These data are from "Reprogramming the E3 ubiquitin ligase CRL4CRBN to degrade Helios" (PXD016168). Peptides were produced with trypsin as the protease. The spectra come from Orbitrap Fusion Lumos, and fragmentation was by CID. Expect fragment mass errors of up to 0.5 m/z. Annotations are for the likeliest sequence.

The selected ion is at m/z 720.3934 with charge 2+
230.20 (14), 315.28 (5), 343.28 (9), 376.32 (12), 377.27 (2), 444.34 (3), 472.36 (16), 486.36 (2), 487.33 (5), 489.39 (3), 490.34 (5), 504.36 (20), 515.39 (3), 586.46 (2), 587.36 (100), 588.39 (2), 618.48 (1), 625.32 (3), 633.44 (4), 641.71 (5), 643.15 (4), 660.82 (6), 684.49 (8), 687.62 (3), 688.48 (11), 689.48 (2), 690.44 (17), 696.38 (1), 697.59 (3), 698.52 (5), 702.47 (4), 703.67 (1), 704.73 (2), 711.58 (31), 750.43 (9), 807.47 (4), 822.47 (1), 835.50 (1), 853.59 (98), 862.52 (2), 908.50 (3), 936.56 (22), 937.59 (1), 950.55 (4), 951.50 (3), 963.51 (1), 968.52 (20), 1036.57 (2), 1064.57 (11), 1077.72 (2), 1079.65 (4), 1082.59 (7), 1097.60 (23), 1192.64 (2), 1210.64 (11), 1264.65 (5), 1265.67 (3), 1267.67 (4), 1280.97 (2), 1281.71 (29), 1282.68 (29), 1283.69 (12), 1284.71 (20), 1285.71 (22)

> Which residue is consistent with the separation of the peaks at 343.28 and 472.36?
With a residue mass of 129.04, glutamate (E) matches the gap of 129.08.

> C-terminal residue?
Lysine, symbol K.

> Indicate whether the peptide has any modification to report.
Yes. Modification list: a TMT 6/10/11-plex tag on the N-terminus and a TMT 6/10/11-plex tag on K8.

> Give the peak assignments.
{"y_1 +K[TMT6plex]": 376.32, "y_2 +Q": 504.36, "y_3 +E": 633.44, "y_4 +G": 690.44, "y_5 +Y": 853.59, "y_6 +D": 968.52, "y_7 +E": 1097.60, "b_1 +[TMT6plex]-L": 343.28, "b_2 +E": 472.36, "b_3 +D": 587.36, "b_4 +Y": 750.43, "b_5 +G": 807.47, "b_6 +E": 936.56, "b_7 +Q": 1064.57, "y_2-H2O": 486.36, "y_2-NH3": 487.33, "y_5-H2O": 835.50, "y_6-H2O": 950.55, "y_7-H2O": 1079.65, "a_1": 315.28, "a_2": 444.34, "a_6": 908.50, "precursor-H2O++": 711.58, "y_1 M+1": 377.27, "b_3 M+1": 588.39, "b_6 M+1": 937.59}

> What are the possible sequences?
[TMT6plex]-LEDYGEQK[TMT6plex] - 99%

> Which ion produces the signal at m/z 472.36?
m/z 472.36 represents b_2, namely the first 2 residues (LE), charge 1+.

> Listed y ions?
y1, y2, y3, y4, y5, y6 and y7.

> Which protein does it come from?
DNA polymerase epsilon catalytic subunit A (POLE, Q07864), residues 1043 to 1050.